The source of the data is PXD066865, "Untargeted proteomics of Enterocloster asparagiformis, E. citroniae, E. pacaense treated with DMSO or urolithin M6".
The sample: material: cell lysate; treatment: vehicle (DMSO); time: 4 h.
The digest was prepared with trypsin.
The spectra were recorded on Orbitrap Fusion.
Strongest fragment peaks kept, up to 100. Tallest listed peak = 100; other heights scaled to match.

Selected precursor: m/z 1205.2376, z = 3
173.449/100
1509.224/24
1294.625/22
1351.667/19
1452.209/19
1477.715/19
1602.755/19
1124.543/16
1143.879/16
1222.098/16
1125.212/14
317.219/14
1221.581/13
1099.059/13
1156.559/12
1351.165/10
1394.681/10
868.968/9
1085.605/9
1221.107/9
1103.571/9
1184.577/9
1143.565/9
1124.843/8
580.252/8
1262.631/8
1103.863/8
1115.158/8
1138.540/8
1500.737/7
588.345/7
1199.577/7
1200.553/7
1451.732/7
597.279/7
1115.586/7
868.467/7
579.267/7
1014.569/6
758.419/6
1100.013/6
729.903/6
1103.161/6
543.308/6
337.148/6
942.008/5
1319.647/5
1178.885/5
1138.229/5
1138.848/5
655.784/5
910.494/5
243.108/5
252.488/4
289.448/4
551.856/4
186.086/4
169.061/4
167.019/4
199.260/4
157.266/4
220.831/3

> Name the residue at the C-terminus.
K (lysine).

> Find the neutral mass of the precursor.
3612.691 Da, from (m/z − 1.00728) × 3.

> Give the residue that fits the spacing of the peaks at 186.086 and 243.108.
Delta = 57.022; match: glycine (G) (residue mass 57.021).

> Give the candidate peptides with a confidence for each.
GQGPAWDNSLFEDNAEFGYGM(+15.99)LLAQNAIRDGLK - 0.99

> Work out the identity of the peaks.
b2-NH3 at 169.061, b2 at 186.086, b3 at 243.108, y3 at 317.219, y10++ at 543.308, b6-H2O at 579.267, b6-NH3 at 580.252, y5 at 588.345, b6 at 597.279, y13++ at 729.903, y14++ at 758.419, y16++ at 868.467, y16++ isotope at 868.968, y17++ at 942.008, y9 at 1014.569, y10 at 1085.605, y20++ at 1099.059, y30+++ at 1124.543, y21++ at 1156.559, parent-NH3+++ at 1199.577, y22++ at 1221.107, y23-CH4SO++ at 1262.631, y23++ at 1294.625, y24++ at 1351.165, y24++ isotope at 1351.667, y25++ at 1394.681, y27++ at 1509.224